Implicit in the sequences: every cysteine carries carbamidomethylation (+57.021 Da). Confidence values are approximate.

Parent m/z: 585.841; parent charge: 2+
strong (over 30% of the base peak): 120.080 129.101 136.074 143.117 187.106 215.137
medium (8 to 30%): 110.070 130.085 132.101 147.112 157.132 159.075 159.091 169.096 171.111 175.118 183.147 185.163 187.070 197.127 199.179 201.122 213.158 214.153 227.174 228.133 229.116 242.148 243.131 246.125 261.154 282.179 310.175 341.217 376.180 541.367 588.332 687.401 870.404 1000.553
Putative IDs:
1) GLDGSSIPALLK	low, 55%
2) something unlisted	low, 45%
Neutral mass: 1169.667 Da
Peak identities: 147.112: y1 | 541.367: y5 | 1000.553: y10 | 171.111: b2 | 129.101: y1-H2O | 130.085: y1-NH3 | 143.117: a2

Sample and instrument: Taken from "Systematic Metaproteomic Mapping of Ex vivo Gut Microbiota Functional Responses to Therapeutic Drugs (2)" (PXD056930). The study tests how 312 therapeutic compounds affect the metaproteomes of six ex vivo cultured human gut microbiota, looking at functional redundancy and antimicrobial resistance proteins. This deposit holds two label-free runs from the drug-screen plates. Experimental condition: organism: human gut metagenome; material: feces (ex vivo cultured gut microbiota). Proteolysis was carried out with trypsin. Data were collected with HCD fragmentation on Orbitrap Exploris 480.